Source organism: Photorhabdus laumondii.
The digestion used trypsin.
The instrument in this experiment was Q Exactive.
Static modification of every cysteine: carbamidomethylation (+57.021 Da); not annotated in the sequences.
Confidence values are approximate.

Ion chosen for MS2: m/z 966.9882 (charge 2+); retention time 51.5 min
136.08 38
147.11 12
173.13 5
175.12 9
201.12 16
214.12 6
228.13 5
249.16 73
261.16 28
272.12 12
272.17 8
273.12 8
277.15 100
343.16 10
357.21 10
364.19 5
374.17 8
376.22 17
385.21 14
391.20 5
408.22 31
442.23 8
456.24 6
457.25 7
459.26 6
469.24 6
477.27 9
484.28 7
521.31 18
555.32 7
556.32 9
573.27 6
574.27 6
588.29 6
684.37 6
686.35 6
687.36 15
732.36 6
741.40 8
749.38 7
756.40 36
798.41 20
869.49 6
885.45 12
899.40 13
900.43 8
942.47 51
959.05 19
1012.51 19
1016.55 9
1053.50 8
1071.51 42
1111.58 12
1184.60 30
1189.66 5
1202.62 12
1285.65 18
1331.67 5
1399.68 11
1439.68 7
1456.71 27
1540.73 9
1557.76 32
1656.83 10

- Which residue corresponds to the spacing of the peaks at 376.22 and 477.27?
  Gap: 101.05 | Match: threonine (T) | Residue mass: 101.05

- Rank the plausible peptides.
  LYVTGNTLEGSGGYLFNK
Confidence in the match: 99%

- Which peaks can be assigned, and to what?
  136.08 (imm Y), 147.11 (y_1), 173.13 (internal VT-CO), 201.12 (internal VT), 249.16 (a_2), 261.16 (y_2), 273.12 (internal TGN), 277.15 (b_2), 364.19 (internal YVT), 374.17 (internal TGNT), 376.22 (b_3), 391.20 (y_3-NH3), 408.22 (y_3), 459.26 (b_4-H2O), 477.27 (b_4), 521.31 (y_4), 684.37 (y_5), 732.36 (b_7-NH3), 741.40 (y_6), 749.38 (b_7), 798.41 (y_7), 885.45 (y_8), 942.47 (y_9), 1053.50 (y_10-H2O), 1071.51 (y_10), 1184.60 (y_11), 1285.65 (y_12), 1399.68 (y_13), 1439.68 (y_14-NH3), 1456.71 (y_14), 1540.73 (y_15-NH3), 1557.76 (y_15), 1656.83 (y_16)

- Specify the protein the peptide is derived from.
  Fimbrial-type adhesion domain-containing protein (GPY51_07845, A0A6L9JKW0), residues 104 to 121.

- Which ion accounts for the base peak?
  The ion b_2 gives the peak at m/z 277.15; it corresponds to the first 2 residues (LY), charge 1+.

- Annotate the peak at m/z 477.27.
  Assignment for m/z 477.27: b_4, i.e. the first 4 residues (LYVT), charge 1+.